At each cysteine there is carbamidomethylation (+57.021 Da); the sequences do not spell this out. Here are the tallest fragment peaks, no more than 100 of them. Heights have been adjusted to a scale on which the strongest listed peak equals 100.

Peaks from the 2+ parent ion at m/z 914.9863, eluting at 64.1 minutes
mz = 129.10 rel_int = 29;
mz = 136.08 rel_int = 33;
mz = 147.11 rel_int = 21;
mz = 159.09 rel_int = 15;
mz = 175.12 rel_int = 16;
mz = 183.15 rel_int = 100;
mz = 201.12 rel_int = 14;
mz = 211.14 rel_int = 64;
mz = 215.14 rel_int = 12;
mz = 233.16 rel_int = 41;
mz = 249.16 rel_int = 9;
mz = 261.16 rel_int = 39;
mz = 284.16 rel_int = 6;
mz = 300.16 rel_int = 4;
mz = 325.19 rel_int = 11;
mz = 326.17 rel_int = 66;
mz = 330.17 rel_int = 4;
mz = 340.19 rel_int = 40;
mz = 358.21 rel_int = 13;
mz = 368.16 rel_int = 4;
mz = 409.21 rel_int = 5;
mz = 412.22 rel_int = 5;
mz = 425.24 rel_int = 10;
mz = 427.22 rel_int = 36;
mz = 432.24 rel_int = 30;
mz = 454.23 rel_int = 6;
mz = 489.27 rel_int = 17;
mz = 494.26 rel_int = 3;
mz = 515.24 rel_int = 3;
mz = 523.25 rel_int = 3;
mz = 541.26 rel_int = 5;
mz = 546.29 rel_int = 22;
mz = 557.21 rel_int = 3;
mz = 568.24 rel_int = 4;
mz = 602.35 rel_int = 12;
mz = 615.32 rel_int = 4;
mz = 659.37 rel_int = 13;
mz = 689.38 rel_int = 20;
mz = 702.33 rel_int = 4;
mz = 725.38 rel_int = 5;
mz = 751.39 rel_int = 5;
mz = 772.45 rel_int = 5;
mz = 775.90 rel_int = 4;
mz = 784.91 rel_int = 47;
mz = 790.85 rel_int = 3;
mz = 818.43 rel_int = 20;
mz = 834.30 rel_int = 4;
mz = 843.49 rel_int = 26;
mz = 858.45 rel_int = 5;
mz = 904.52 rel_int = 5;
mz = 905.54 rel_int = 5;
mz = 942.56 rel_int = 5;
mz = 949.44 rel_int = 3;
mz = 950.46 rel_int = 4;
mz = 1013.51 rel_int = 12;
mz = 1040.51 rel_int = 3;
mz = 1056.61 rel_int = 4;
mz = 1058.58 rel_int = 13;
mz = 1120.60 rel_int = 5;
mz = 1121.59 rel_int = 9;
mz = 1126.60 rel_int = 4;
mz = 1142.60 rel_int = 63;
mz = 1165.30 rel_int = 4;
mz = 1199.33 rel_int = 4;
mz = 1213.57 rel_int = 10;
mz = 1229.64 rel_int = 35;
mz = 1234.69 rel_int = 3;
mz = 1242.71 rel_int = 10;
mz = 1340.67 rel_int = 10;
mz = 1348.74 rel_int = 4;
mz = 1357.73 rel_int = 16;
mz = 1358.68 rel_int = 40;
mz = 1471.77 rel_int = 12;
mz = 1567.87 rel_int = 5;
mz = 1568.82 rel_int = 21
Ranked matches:
1) IFPIESPNIESIEVNK, probability 0.99
Modified residues: none
Theoretical neutral mass: 1827.9618 Da
Precursor mass error: -2.1 ppm
Matched intensity: 48%
Bond coverage: 12 of 15
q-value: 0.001
Observed mass: 1827.958 Da
Annotated peaks:
m/z 129.10: y1-H2O+
m/z 147.11: y1+
m/z 233.16: a2+
m/z 261.16: b2+
m/z 325.19: int PNI
m/z 330.17: int IES
m/z 340.19: int PIE
m/z 358.21: b3+
m/z 412.22: int SPNI
m/z 427.22: int PIES
m/z 454.23: int PNIE
m/z 489.27: y4+
m/z 541.26: int PNIES
m/z 602.35: y5+
m/z 615.32: y11++
m/z 689.38: y6+
m/z 775.90: y14-H2O++
m/z 784.91: y14++
m/z 818.43: y7+
m/z 858.45: y15++
m/z 1142.60: y10+
m/z 1229.64: y11+
m/z 1340.67: y12-H2O+
m/z 1358.68: y12+
m/z 1471.77: y13+
m/z 1568.82: b14+

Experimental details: The peptides result from digestion with trypsin. MS instrument: Q Exactive HF.